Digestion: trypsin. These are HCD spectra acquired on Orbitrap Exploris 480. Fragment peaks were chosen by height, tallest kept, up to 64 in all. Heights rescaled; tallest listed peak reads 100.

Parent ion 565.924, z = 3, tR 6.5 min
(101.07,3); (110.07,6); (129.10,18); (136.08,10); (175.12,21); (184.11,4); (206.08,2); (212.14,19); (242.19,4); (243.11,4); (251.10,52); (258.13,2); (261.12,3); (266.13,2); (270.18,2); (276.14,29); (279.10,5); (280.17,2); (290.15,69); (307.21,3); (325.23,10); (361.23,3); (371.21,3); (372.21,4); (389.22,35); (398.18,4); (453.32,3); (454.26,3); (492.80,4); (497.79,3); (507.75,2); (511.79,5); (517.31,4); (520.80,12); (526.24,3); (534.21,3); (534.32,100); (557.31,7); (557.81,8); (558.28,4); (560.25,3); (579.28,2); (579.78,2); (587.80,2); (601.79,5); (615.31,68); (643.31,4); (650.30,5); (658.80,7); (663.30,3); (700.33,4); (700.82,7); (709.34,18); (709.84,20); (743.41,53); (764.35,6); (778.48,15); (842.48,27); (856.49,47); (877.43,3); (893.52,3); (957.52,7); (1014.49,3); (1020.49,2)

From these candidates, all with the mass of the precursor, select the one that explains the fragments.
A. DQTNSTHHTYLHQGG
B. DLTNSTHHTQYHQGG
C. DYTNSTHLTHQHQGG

The answer is DYTNSTHLTHQHQGG, option C. Number of matched b and y ions: 2 for A, 2 for B and 12 for C.

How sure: secure
What each peak is: 101.07 is imm Q; 110.07 is imm H; 136.08 is imm Y; 243.11 is y3-18; 251.10 is a2; 261.12 is y3; 279.10 is b2; 398.18 is y4; 507.75 is y9^2; 526.24 is y5; 558.28 is y10^2; 560.25 is precursor-17^3; 601.79 is y11^2; 650.30 is y12-17^2; 658.80 is y12^2; 663.30 is y6; 700.33 is y13-18^2; 700.82 is y13-17^2; 709.34 is y13^2; 709.84 is y13^2 13C; 764.35 is y7; 877.43 is y8; 1014.49 is y9
Probable co-eluting peptide: M[+15.9949]KIKPLDDR (2+), giving 175.12 is y1; 276.14 is b2; 290.15 is y2; 389.22 is b3; 615.31 is y5; 743.41 is y6; 842.48 is b7; 856.49 is y7